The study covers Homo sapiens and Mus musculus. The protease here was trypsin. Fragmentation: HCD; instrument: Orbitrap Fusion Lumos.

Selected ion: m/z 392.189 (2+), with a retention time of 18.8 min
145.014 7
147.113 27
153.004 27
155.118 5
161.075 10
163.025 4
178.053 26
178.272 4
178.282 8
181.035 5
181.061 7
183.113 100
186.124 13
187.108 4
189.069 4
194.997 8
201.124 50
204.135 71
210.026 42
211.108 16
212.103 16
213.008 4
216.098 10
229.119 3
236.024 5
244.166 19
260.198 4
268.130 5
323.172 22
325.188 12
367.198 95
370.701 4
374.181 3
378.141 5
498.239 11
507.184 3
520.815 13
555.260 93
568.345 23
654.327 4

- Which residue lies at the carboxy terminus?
  K, that is, lysine.

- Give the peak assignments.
  147.113 y1 | 161.075 int. GM-CO | 186.124 y2-H2O | 187.108 y2-NH3 | 189.069 int. GM | 201.124 a2 | 204.135 y2 | 211.108 b2-H2O | 229.119 b2 | 268.130 b3-H2O | 367.198 y3 | 498.239 y4 | 555.260 y5 | 654.327 y6

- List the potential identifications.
  EVGMYGK
Confidence: 0.99
Alternative assignments: -

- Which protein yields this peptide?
  DNA damage-binding protein 1 (DDB1, Q16531, Homo sapiens), residues 54 to 60 (other genes whose proteins hold it: 1).

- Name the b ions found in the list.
  b2.

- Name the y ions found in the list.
  y1, y2, y3, y4, y5 and y6.